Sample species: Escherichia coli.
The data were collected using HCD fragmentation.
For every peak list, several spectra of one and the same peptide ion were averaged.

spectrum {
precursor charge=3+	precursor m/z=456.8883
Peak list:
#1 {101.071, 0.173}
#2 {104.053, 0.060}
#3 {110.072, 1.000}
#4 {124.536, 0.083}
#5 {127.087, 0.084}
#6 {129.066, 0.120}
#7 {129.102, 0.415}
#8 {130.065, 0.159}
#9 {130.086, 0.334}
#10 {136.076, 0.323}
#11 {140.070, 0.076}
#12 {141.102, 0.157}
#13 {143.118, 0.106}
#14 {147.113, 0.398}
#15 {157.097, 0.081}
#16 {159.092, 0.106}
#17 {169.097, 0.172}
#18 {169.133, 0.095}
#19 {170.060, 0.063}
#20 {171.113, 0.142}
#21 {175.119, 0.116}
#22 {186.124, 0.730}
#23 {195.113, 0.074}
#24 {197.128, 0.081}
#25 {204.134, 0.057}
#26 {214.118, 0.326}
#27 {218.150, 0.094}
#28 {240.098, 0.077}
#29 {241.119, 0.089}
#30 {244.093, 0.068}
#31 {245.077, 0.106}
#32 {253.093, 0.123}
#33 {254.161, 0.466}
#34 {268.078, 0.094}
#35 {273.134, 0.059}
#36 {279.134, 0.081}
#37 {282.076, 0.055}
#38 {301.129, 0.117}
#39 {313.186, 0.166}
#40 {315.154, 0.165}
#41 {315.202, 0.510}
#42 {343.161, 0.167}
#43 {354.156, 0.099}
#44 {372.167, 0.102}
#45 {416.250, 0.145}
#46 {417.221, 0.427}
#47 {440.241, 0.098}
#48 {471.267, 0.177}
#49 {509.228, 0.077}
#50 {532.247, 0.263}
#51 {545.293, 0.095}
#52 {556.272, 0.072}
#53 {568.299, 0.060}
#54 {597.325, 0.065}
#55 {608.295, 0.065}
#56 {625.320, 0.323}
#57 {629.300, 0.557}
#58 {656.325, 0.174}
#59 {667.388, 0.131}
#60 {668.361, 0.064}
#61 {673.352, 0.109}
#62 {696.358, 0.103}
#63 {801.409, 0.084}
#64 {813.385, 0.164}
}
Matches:
#1 NVVAGDPSPDGQGR [0.99]
PTMs: none; Elemental formula: C55H89N19O22; Source protein: Proline--tRNA ligase (proS, P16659)
Peak identities: 101.071 [imm. Q], 175.119 [y1], 186.124 [a2], 214.118 [b2], 244.093 [int(AGD)], 313.186 [b3], 315.154 [y6++], 343.161 [int(VAGD)], 417.221 [y4], 532.247 [y5], 556.272 [b6], 629.300 [y6], 813.385 [y8]